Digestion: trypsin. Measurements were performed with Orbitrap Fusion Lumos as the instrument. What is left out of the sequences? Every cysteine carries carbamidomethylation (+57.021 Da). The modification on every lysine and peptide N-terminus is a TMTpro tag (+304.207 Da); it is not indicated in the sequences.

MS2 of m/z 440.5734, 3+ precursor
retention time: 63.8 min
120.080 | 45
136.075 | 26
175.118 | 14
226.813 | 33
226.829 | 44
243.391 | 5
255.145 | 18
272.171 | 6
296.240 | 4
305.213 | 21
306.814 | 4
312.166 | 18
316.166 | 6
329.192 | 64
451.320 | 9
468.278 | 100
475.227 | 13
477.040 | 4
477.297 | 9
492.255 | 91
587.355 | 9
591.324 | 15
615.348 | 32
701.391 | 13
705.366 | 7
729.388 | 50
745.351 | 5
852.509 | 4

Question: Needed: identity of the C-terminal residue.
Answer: Arginine, R.

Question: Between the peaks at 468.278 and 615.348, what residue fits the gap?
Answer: The gap comes to 147.070. The residue that fits is phenylalanine (F), residue mass 147.068.

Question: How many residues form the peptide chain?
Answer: Residue count: 8.

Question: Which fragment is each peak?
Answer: 120.080: imm. F; 136.075: imm. Y; 175.118: y1; 255.145: y2-NH3; 272.171: y2; 305.213: intact tag; 312.166: y3-NH3; 329.192: y3; 468.278: b1; 475.227: y4-NH3; 492.255: y4; 587.355: a2; 591.324: y5; 615.348: b2; 701.391: a3; 705.366: y6; 729.388: b3

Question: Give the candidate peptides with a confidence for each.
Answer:
#1 YFNVYGPR, very high, 99%